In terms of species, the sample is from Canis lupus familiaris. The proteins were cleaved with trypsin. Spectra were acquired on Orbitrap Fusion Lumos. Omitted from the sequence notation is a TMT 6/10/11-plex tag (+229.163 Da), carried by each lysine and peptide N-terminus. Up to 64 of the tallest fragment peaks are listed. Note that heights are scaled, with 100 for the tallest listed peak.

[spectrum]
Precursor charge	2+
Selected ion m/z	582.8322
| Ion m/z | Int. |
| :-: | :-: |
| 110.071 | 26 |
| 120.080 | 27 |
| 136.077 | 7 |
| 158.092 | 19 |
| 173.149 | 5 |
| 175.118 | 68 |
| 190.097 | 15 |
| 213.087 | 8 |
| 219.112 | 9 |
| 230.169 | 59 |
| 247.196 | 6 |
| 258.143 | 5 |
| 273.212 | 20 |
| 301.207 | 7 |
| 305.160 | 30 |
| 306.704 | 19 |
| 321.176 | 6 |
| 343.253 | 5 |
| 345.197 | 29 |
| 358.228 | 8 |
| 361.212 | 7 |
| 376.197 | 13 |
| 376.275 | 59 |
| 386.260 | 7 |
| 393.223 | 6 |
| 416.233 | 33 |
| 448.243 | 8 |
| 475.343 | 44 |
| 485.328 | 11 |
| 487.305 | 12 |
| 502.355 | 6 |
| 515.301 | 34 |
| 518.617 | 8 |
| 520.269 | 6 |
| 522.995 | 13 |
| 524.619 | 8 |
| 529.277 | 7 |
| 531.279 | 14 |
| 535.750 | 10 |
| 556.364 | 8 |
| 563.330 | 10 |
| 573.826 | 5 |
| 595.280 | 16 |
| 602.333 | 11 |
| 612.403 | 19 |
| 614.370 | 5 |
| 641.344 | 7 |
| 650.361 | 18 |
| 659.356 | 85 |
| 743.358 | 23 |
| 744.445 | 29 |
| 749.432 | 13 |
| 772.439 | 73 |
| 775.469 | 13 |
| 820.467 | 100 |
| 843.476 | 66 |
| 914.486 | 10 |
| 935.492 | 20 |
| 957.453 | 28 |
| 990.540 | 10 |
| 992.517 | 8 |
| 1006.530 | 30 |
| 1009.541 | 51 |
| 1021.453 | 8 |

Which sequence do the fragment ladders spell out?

Precursor neutral mass is 1163.650 Da (m/z 582.8322, charge state 2+).

y ions read from the C-terminal end; the starting point is water plus a proton (19.018):
y1 175.118: +156.100 = R
y3 393.223: +218.105 = possibly A + F (order not shown)
y5 563.330: +170.107 = possibly A + V, or G + L/I (order not shown)
y6 650.361: +87.031 = S
y7 749.432: +99.071 = V
y8 820.467: +71.035 = A
From the end of the y ladder to the whole peptide (MH+): 344.19 = D with the terminal +229.16

b ions in order from the N-terminus, measured from a proton (1.007):
b1 345.197: +344.190 = D with the terminal +229.16
b2 416.233: +71.036 = A
b3 515.301: +99.068 = V
b4 602.333: +87.032 = S
b5 659.356: +57.023 = G
b6 772.439: +113.083 = L/I
b7 843.476: +71.037 = A
b8 990.540: +147.064 = F
Going from the last b ion to the whole peptide (MH+ minus water): 156.11 = R

Match = DAVSGLAFR, mass (calc.) = 1163.650 Da. The ladders do not distinguish L from I.

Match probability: 99%
Identified fragments: 175.118 -> y1 +R | 393.223 -> y3 +AF | 563.330 -> y5 +GL | 650.361 -> y6 +S | 749.432 -> y7 +V | 820.467 -> y8 +A | 345.197 -> b1 +D | 416.233 -> b2 +A | 515.301 -> b3 +V | 602.333 -> b4 +S | 659.356 -> b5 +G | 772.439 -> b6 +L | 843.476 -> b7 +A | 990.540 -> b8 +F | 158.092 -> y1-NH3 | 305.160 -> y2-NH3 | 376.197 -> y3-NH3 | 641.344 -> b5-H2O | 487.305 -> a3 | 744.445 -> a6 | 573.826 -> p-H2O 2+ | 219.112 -> internal-AF | 258.143 -> internal-AVS | 120.080 -> Imm-F | 230.169 -> whole tag